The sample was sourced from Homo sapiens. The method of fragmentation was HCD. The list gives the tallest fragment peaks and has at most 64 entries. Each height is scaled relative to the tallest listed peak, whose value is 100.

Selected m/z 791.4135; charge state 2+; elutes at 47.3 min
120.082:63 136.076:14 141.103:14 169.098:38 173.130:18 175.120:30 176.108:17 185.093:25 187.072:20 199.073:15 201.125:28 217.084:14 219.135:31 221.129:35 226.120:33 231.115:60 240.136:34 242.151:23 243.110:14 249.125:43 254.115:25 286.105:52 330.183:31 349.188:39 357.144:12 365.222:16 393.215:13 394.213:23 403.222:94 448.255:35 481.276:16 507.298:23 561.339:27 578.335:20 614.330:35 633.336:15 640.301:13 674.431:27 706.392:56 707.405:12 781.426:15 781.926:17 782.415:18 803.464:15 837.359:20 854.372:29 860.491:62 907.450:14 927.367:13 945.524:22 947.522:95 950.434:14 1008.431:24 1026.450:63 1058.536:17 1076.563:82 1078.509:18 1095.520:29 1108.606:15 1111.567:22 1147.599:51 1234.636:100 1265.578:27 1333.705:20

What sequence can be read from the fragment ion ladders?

Precursor m/z 791.4135, charge 2+, neutral mass 1580.812 Da.

y series from the C-terminal end, starting value H2O + H+ (19.018):
y1 175.120: +156.102 = R
y3 349.188: +174.068 = possibly S + S
y4 448.255: +99.067 = V
y5 561.339: +113.084 = L/I
y6 674.431: +113.092 = L/I
y7 803.464: +129.033 = E
y8 860.491: +57.027 = G
y9 947.522: +87.031 = S
y10 1076.563: +129.041 = E
y11 1147.599: +71.036 = A
y12 1234.636: +87.037 = S
y13 1333.705: +99.069 = V
From: last y ion; to: whole peptide (MH+); difference: 248.11 = tentatively F + T, order unknown

Combined: [gap 248.11]VSAESGELLV[gap 174.068]R. These steps give only the mass of each gap. Each L may be isoleucine.

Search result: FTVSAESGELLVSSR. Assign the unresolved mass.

- FT: calculated 248.116, observed 248.11
- SS: calculated 174.064, observed 174.068
Peptide mass: 1580.805 Da (calculated).

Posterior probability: 0.99
Fragment annotation: 1234.636 [y12] | 947.522 [y9] | 1076.563 [y10] | 120.082 [Imm-F] | 860.491 [y8] | 231.115 [b2-18] | 1147.599 [y11] | 249.125 [b2] | 349.188 [y3] | 448.255 [y4] | 221.129 [a2] | 330.183 [b3-18] | 175.120 [y1] | 201.125 [internal TV] | 561.339 [y5] | 674.431 [y6] | 187.072 [internal GE] | 1333.705 [y13] | 782.415 [parent-18^2] | 173.130 [internal TV-28] | 199.073 [internal ES-18] | 803.464 [y7] | 217.084 [internal ES]